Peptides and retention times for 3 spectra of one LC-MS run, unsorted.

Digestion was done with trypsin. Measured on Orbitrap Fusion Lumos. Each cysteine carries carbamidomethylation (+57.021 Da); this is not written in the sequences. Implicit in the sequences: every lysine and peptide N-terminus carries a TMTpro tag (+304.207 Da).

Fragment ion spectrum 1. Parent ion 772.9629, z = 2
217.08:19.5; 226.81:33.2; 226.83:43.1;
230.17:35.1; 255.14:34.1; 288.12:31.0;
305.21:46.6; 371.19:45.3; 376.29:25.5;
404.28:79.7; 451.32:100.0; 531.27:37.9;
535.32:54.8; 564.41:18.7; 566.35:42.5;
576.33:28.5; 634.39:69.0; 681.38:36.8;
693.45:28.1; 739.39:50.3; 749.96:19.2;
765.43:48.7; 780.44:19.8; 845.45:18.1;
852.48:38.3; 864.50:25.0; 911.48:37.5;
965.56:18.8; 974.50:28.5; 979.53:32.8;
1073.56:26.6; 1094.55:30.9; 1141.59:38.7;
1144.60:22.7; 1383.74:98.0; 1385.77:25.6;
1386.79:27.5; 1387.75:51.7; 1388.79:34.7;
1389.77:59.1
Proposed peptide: AEAYILT[Formyl]K (high)
Annotation:
  305.21 cleaved tag
  451.32 y1
  576.33 b3
  693.45 y3
  739.39 b4
  852.48 b5
  965.56 b6
Recorded at 70.6 min

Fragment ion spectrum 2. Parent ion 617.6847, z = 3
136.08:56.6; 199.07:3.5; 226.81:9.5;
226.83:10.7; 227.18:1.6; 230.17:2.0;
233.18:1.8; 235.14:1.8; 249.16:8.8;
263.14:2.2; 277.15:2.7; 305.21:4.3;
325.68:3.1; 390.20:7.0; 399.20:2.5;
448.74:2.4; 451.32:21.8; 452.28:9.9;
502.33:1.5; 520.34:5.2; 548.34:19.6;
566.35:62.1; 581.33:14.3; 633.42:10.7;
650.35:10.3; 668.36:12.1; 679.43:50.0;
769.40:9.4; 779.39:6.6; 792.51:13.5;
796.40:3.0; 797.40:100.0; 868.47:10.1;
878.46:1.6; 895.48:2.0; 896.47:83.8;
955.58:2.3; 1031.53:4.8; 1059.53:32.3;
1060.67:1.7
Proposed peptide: FESEVYILS[Formyl]K (high)
Annotation:
  136.08 imm. Y
  227.18 IL internal
  235.14 VY-CO internal
  249.16 YI-CO internal
  263.14 VY internal
  277.15 YI internal
  305.21 cleaved tag
  451.32 y1
  452.28 b1
  548.34 y2-H2O
  566.35 y2
  581.33 b2
  650.35 b3-H2O
  668.36 b3
  679.43 y3
  769.40 a4
  779.39 b4-H2O
  792.51 y4
  797.40 b4
  868.47 a5
  878.46 b5-H2O
  896.47 b5
  955.58 y5
  1031.53 a6
  1059.53 b6
Recorded at 84.2 min

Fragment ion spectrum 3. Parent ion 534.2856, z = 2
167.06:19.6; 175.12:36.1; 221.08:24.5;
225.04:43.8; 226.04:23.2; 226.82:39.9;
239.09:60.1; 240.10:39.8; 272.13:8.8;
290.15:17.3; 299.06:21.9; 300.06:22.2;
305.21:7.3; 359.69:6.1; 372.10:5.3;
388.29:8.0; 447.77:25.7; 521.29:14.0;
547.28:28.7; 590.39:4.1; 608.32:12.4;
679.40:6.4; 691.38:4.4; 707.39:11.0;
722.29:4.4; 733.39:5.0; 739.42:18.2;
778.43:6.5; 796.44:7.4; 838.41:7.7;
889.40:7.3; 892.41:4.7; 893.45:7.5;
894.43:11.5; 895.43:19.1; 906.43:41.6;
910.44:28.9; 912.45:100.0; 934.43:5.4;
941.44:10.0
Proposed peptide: TDSVAN[Deamidated]R (very high)
Annotation:
  175.12 y1
  272.13 y2-H2O
  290.15 y2
  305.21 cleaved tag
  521.29 b2
  547.28 y5
  608.32 b3
  679.40 a4
  707.39 b4
  778.43 b5
  893.45 b6
Recorded at 25.6 min